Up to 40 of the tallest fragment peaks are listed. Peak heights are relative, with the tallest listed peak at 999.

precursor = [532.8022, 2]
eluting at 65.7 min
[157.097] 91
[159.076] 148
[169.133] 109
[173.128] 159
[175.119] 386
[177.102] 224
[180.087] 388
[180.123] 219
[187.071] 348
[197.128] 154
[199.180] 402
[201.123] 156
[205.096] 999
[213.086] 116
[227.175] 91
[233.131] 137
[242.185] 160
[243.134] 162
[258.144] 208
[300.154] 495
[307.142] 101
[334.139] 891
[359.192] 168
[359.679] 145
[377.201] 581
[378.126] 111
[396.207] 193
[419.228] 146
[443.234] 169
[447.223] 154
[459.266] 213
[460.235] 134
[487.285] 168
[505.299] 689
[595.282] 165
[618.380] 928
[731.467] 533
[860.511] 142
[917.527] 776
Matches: {"FGEIIKTEK": 0.99}
Chemical formula: C49H81N11O15 | Monoisotopic mass: 1063.5914 Da | Explained intensity: 75% | Bonds covered: 6 of 8 | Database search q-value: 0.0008 | Measured neutral mass: 1063.590 Da
Ions assigned: b2 at 205.096, y5 at 618.380, b3 at 334.139, y8 at 917.527, y4 at 505.299, y3 at 377.201, y6 at 731.467, int. GEI at 300.154, int. II-28 at 199.180, int. GE at 187.071, a2 at 177.102, y8^2 at 459.266, y2-18 at 258.144, y3-18 at 359.192, y4-18 at 487.285, int. EI at 243.134, int. IK at 242.185, b4 at 447.223, int. GE-28 at 159.076, a4 at 419.228, y7 at 860.511, int. II at 227.175

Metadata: Hand-picked colonies rinsed in filtered seawater, collected on 0.2 µm filters and flash frozen; SDS protein extraction, tube-gel trypsin digestion; 4 h C18 nanoLC gradient on a Q Exactive HF, MS1 m/z 380-1280, data-dependent acquisition. Proteins were digested with trypsin. Analysis was carried out on Q Exactive HF.